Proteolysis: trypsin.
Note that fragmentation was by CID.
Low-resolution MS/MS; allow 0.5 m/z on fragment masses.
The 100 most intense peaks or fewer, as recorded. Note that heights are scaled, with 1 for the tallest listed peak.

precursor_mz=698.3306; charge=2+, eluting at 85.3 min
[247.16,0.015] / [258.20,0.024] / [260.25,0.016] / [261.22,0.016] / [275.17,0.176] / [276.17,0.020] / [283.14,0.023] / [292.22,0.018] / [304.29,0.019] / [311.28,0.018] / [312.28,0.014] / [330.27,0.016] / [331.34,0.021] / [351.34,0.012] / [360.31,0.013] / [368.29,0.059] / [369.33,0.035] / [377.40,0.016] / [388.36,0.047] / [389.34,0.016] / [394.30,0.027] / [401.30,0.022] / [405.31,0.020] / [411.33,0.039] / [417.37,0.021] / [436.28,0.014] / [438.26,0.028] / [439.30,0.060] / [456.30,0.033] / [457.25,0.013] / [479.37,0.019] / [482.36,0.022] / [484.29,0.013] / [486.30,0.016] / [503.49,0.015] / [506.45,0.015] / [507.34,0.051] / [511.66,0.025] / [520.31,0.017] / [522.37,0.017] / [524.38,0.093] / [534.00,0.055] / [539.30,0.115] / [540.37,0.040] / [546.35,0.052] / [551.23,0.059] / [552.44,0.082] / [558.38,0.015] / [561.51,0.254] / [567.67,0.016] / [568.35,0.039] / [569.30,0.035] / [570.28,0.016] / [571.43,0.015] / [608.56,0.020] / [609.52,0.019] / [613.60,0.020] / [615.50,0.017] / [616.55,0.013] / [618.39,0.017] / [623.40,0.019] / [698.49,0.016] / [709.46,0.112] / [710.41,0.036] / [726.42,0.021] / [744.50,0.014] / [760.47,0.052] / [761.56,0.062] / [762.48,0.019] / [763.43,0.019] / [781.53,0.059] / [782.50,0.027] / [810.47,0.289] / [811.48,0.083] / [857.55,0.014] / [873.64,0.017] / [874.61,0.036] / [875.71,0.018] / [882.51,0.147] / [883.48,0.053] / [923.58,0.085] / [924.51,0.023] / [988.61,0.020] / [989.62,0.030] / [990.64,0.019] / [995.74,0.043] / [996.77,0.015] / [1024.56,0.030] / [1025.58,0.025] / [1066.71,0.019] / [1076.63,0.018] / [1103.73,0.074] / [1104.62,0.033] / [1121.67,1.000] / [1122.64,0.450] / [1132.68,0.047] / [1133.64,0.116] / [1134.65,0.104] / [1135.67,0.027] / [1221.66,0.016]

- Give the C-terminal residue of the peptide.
  Arginine [R].

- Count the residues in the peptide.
  11 amino acid residues.

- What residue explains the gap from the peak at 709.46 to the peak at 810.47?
  The step is 101.01; threonine (T) has residue mass 101.05 and matches it.

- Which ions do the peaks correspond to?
  417.37,y3
546.35,y4
709.46,y5
810.47,y6
923.58,y7
1024.56,y8
1121.67,y9
561.51,y9^2
275.17,b2
1103.73,y9-H2O
552.44,y9-H2O^2
258.20,b2-NH3
456.30,b4-NH3
568.35,b5-H2O
457.25,b4-NH3 M+1
710.41,y5 M+1
811.48,y6 M+1
924.51,y7 M+1
1025.58,y8 M+1
1122.64,y9 M+1

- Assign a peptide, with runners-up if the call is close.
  {"NC[+57.0215]PTLTYEIER": 0.99}